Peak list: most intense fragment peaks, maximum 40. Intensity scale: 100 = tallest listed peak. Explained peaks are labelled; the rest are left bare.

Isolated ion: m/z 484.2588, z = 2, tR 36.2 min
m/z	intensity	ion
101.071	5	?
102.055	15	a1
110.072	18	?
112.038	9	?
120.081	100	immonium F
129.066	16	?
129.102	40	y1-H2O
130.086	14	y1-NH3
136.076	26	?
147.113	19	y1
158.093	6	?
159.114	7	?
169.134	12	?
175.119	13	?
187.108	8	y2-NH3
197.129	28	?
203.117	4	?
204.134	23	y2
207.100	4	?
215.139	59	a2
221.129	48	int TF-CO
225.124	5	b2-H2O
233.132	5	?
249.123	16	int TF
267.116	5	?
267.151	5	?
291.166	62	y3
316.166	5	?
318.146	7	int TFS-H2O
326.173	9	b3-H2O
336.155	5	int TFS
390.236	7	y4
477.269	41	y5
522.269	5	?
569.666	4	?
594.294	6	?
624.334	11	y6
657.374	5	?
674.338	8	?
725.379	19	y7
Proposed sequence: EITFSVSGK (prob. 99%)
Formula: C43H70N10O15; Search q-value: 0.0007; Protein: Peptide chain release factor 1 (prfA, S6A8L2); Protein positions: 172-180; Residues whose order the peaks leave open: E1-I2

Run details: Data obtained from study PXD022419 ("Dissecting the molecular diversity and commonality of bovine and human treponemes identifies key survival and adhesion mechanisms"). Conditions of this sample: organism: Treponema pedis; material: cell pellet. Protease for the digest: trypsin. Analysis was carried out on Q Exactive.